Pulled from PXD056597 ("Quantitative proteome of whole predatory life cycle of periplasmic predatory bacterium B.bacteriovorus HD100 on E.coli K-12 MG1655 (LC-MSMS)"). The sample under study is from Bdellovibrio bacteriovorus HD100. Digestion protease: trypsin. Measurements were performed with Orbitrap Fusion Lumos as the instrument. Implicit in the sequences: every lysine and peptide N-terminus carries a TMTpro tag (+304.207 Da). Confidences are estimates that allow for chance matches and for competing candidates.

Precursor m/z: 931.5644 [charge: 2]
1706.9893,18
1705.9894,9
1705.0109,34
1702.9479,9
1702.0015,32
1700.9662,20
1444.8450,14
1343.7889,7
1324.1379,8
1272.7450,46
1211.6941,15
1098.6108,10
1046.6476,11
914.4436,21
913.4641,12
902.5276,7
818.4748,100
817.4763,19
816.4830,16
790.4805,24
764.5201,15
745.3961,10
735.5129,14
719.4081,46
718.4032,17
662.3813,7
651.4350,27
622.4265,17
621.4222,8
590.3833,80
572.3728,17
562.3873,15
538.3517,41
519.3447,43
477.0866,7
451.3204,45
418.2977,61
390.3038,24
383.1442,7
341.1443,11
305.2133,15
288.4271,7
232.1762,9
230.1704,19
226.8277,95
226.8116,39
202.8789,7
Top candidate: LTAPENPALLSK (very strong)
Modified residues: only the fixed ones; Error: -1.5 ppm; Explained intensity: 45%; Bond coverage: 8 of 11; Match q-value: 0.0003; From protein: Uncharacterized protein (Bd0691, Q6MPZ7); Location: 166-177; Species: Bdellovibrio bacteriovorus; Order taken from the database: P4-E5, N6-A8
Peak identities: intact tag at 305.21, internal-PEN at 341.14, a1 at 390.30, b1 at 418.30, y1 at 451.32, b2 at 519.34, y2 at 538.35, a3 at 562.39, b3-H2O at 572.37, b3 at 590.38, y3 at 651.44, y4 at 764.52, b5 at 816.48, y7 at 1046.65, b8 at 1098.61, b9 at 1211.69, y9 at 1272.75, y10 at 1343.79, y11 at 1444.85